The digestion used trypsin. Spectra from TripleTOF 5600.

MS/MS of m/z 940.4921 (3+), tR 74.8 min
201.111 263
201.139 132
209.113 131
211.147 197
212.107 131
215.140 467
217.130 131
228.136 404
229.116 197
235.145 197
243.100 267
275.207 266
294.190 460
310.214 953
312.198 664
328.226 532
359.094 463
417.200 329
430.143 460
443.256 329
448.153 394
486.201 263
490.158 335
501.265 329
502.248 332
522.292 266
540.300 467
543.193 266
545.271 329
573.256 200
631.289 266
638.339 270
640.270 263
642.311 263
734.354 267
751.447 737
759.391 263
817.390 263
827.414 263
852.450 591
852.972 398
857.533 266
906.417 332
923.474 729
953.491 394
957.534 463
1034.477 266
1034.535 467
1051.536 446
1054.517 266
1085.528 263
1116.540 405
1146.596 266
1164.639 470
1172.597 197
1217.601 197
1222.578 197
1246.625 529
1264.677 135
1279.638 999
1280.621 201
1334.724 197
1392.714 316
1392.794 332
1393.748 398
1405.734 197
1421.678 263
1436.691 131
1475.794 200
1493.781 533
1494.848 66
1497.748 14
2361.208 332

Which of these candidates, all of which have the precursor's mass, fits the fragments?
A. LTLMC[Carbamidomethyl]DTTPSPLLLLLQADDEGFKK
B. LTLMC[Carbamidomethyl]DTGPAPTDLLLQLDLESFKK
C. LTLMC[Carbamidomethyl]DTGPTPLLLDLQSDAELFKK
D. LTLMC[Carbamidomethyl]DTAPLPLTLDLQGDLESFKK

The peptide is LTLMC[Carbamidomethyl]DTAPLPLTLDLQGDLESFKK (D). The counts of b and y ions that match are 5 for A, 7 for B, 5 for C and 17 for D.

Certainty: high
Explained peaks:
215.140 → b(2)
229.116 → internal-LD
275.207 → y(2)
310.214 → b(3)-18
328.226 → b(3)
540.300 → internal-PLTLD
638.339 → y(5)
751.447 → y(6)
852.450 → y(15)^2
906.417 → b(8)
923.474 → y(8)
957.534 → y(17)^2
1034.535 → y(9)-17
1051.536 → y(9)
1116.540 → b(10)
1146.596 → y(10)-18
1164.639 → y(10)
1172.597 → y(21)-17^2
1246.625 → y(22)^2
1279.638 → y(11)
1392.714 → y(12)
1475.794 → y(13)-18
1493.781 → y(13)
2361.208 → y(21)